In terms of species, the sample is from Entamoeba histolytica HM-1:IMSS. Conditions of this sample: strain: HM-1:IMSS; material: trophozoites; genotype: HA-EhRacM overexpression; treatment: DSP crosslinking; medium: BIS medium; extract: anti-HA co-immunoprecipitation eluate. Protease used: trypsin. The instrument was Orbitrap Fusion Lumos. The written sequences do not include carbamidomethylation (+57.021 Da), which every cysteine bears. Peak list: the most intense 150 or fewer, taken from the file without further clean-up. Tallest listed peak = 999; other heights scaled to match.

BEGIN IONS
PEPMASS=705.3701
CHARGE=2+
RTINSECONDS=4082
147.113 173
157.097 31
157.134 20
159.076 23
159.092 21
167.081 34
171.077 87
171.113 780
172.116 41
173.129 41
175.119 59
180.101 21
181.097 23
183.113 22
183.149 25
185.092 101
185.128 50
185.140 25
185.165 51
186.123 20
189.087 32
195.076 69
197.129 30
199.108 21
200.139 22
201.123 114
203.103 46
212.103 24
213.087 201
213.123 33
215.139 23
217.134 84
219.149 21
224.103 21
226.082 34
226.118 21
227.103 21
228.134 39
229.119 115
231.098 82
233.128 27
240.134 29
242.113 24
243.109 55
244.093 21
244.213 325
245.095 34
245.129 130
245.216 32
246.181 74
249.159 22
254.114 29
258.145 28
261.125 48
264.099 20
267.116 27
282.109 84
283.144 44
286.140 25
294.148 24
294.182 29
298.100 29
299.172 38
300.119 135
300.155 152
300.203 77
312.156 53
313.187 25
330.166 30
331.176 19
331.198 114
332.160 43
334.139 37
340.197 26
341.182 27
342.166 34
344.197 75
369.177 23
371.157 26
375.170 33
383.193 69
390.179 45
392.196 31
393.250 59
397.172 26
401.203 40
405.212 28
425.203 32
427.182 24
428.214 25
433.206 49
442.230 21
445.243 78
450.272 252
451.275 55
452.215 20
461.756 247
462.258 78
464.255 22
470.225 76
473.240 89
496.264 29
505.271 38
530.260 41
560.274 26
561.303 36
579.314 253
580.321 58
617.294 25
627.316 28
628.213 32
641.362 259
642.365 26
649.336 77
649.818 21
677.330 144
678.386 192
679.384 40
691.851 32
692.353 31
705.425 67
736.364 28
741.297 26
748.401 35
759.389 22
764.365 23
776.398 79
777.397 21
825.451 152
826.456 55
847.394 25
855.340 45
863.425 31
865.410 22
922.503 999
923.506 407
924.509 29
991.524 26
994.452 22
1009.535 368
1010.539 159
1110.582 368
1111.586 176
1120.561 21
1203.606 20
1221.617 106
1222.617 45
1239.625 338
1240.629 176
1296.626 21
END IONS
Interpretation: AVETSPFVEGFVK
Assignment confidence: 0.99
Other candidates: none
Precursor mass error: +1.3 ppm; Cleavages seen: 11 of 12; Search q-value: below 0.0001; Residues the ladder does not order: A1-V2
Annotation:
922.50: y8
171.11: b2
923.51: y8 isotope
1009.54: y9
1110.58: y10
1239.63: y11
579.31: y5
450.27: y4
461.76: y8²⁺
213.09: internal ET-H2O
678.39: y6
1111.59: y10 isotope
1240.63: y11 isotope
147.11: y1
1010.54: y9 isotope
825.45: y7
300.16: b3
677.33: internal PFVEGF
245.13: internal PF
229.12: internal VE
201.12: internal VE-CO
1221.62: y11-H2O
185.09: internal SP
473.24: internal PFVE
171.08: internal TS-H2O
217.13: internal PF-CO
231.10: internal ET
462.26: y8²⁺ isotope
470.23: b5-H2O
344.20: internal PFV
246.18: y2
383.19: b4-H2O
393.25: y3
580.32: y5 isotope
826.46: y7 isotope
451.28: y4 isotope
312.16: internal VET-H2O
433.21: internal TSPF
203.10: internal ET-CO
1222.62: y11-H2O isotope
332.16: internal SPF
172.12: b2 isotope
530.26: internal PFVEG
679.38: y6 isotope
401.20: b4
505.27: y9²⁺
334.14: internal EGF
561.30: y5-H2O
167.08: internal SP-H2O
189.09: internal TS
157.10: internal SP-CO
330.17: internal VET
924.51: y8 2nd isotope
496.26: y9-H2O²⁺
991.52: y9-H2O
286.14: internal TSP